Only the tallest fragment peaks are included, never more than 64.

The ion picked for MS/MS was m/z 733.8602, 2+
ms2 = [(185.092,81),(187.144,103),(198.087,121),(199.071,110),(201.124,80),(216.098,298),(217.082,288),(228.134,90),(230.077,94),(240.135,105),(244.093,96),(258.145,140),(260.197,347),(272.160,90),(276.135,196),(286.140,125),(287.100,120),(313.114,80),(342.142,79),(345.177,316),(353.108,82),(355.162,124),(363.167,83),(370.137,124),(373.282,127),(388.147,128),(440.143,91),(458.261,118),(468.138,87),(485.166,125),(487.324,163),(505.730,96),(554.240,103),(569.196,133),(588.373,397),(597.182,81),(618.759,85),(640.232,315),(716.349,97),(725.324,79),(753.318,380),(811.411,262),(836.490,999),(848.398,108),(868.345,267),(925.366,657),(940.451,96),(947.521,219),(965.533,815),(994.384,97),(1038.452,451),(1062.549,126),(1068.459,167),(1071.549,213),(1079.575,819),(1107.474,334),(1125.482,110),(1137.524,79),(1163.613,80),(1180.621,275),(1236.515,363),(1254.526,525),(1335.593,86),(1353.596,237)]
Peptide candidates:
#1 GDNTNETFTNILK (confidence 0.99)
Modified residues: none
Monoisotopic mass: 1465.7049 Da
Bond coverage: 8 of 12
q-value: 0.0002
Observed mass: 1465.706 Da
Peak assignments: y2 +LK at 260.197 | y3 +I at 373.282 | y4 +N at 487.324 | y5 +T at 588.373 | y7 +TF at 836.490 | y8 +E at 965.533 | y9 +N at 1079.575 | y10 +T at 1180.621 | b3 +GDN at 287.100 | b4 +T at 388.147 | y8-H2O at 947.521 | y9-NH3 at 1062.549 | b4-H2O at 370.137 | b5-NH3 at 485.166 | int(FTN) at 363.167

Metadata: Species sampled: Saccharomyces cerevisiae. The sample: material: affinity pull-down eluate. Protein cleavage by trypsin. Recorded on Orbitrap Fusion Lumos. Multiply charged fragments may be listed at their singly charged m/z, since the data were charge-deconvoluted.